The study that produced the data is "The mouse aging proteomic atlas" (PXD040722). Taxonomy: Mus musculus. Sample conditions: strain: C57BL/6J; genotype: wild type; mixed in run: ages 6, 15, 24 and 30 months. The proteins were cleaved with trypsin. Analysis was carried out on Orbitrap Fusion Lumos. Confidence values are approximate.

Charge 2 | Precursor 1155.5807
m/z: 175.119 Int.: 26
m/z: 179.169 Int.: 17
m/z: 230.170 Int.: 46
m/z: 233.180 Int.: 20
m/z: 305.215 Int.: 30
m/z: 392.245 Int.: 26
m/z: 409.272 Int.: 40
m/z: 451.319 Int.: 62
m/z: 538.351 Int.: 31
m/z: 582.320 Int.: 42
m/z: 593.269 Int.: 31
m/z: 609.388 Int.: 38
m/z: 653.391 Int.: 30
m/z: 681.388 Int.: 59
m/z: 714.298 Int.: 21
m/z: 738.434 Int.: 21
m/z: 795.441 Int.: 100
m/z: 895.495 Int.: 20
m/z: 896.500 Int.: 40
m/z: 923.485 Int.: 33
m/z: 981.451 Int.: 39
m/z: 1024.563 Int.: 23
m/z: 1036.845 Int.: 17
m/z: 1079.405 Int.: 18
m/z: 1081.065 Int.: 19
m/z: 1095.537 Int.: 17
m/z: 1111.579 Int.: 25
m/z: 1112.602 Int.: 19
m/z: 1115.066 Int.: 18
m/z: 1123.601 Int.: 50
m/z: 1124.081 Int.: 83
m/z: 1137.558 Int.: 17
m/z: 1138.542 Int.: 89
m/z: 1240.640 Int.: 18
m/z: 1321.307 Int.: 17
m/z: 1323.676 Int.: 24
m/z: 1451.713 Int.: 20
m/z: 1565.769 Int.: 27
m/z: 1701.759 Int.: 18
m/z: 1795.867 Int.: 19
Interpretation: [+304.2071]-SW[+3.9949]VNQM[+15.9949]ESQTGEASK[+304.2071]
Reliability: probable
Runners-up: nothing close
Calculated mass: 2309.1455 Da; Error: +0.6 ppm; Backbone bonds with an ion: 13 of 14; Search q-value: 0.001; Precursor neutral mass: 2309.147 Da
Fragment ions:
m/z 305.215: intact tag
m/z 392.245: b1
m/z 451.319: y1
m/z 538.351: y2
m/z 582.320: b2
m/z 609.388: y3
m/z 653.391: a3
m/z 681.388: b3
m/z 738.434: y4
m/z 795.441: b4
m/z 895.495: a5
m/z 896.500: y6
m/z 923.485: b5
m/z 1024.563: y7
m/z 1111.579: y8
m/z 1240.640: y9
m/z 1323.676: y10-CH4SO
m/z 1451.713: b10-CH4SO
m/z 1565.769: y12-CH4SO
m/z 1701.759: b12